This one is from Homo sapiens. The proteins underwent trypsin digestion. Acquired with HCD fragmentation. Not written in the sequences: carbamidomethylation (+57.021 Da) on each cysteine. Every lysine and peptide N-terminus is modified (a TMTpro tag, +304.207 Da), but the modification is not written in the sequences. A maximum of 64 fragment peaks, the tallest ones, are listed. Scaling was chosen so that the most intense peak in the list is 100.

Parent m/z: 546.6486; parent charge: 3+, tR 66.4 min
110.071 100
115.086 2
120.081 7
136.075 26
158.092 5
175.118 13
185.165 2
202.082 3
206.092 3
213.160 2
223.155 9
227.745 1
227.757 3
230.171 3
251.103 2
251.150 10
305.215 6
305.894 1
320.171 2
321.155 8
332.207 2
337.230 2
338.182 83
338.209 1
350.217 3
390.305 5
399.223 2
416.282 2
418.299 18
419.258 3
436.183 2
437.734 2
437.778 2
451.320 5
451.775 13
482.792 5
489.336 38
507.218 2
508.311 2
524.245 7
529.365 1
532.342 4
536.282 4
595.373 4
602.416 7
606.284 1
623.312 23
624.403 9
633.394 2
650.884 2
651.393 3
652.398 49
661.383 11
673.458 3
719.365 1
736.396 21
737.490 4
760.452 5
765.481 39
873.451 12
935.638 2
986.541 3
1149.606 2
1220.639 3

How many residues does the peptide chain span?
A total of 11 residues.

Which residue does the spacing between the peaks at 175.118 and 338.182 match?
Gap 163.064: tyrosine (Y), residue mass 163.063.

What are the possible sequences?
IAYIHLVADYR, confident, 99%

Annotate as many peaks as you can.
immonium H: 110.07
immonium Y: 136.08
y1-NH3: 158.09
y1: 175.12
internal LV-CO: 185.17
internal LV: 213.16
internal IH-CO: 223.16
internal IH: 251.15
intact tag: 305.22
y2-H2O: 320.17
y2-NH3: 321.16
y2: 338.18
internal HLV: 350.22
a1: 390.31
internal LVAD: 399.22
b1: 418.30
y3-NH3: 436.18
b5^2+: 451.78
b2: 489.34
y4-NH3: 507.22
b6^2+: 508.31
y4: 524.25
y5-NH3: 606.28
y5: 623.31
a3: 624.40
b9^2+: 650.88
b3: 652.40
y6-NH3: 719.37
y6: 736.40
a4: 737.49
b4: 765.48
y7: 873.45
y8: 986.54
y9: 1149.61
y10: 1220.64

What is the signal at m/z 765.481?
The peak at m/z 765.481 comes from b4, that is, the first 4 residues (IAYI), charge 1+.

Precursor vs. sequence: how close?
theoretical_mz=546.6493; error=-1.3 ppm.